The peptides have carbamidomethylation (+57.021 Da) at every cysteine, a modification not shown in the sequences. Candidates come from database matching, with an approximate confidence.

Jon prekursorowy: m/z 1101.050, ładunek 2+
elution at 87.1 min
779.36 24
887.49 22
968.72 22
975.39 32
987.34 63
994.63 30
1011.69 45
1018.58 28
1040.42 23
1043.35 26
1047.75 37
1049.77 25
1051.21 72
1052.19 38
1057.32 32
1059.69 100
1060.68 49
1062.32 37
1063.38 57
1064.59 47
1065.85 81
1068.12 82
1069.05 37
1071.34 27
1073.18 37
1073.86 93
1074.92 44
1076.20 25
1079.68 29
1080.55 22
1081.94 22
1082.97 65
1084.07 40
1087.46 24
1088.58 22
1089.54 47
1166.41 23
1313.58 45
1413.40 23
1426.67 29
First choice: DLYGNIVLSGGTTMFTGIADR
Est. probability: 0.90
PTMs: none | Molecular formula: C96H153N25O32S | Calculated mass: 2200.0834 Da | Backbone bonds with an ion: 5 of 20 | Neutral mass: 2200.085 Da | Residues the ladder does not order: D1-V7, T12-M14, F15-R21
What each peak is: 779.36 y7, 975.39 b9, 1089.54 b11, 1313.58 y13, 1426.67 y14

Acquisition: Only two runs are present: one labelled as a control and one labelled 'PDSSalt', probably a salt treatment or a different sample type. The digestion used trypsin. Fragmentation: CID. Fragment masses are of low resolution, good to about 0.5 m/z.